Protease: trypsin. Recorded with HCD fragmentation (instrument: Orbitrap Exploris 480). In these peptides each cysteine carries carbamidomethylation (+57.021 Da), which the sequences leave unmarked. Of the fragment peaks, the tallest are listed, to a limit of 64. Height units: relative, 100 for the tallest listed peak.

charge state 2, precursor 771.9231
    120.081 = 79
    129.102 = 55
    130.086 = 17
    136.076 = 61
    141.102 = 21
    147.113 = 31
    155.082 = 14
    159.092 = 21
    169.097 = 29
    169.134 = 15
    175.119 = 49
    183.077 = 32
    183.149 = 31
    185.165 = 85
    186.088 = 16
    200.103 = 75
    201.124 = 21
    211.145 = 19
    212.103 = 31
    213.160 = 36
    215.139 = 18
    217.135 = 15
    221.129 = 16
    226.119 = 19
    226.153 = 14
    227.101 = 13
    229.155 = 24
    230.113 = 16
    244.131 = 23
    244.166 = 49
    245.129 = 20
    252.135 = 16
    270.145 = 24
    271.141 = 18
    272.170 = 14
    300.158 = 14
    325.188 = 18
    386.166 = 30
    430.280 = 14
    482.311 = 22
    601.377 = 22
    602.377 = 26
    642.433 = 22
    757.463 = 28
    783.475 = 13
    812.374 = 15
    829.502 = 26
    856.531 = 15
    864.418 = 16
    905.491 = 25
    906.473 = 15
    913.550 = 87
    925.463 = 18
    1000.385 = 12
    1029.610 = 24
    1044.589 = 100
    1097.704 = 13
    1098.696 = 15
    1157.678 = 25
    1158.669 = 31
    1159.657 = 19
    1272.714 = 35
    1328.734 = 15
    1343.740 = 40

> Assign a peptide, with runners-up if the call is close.
AQADIMGVDLVAIAR
Chance of being right: 0.99

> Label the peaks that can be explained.
y1 175.119
b2-NH3 183.077
b2 200.103
b3 271.141
internal ADI 300.158
b4 386.166
y4 430.280
y6 642.433
y7 757.463
y8 856.531
y9 913.550
y10 1044.589
y11 1157.678
y12 1272.714
y13 1343.740

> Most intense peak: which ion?
Ion: y10. m/z: 1044.589. Corresponds to the last 10 residues (MGVDLVAIAR), charge 1+.

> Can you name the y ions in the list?
y1, y4, y6, y7, y8, y9, y10, y11, y12 and y13.

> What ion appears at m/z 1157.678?
mz=1157.678; ion=y11; description=the last 11 residues (IMGVDLVAIAR), charge 1+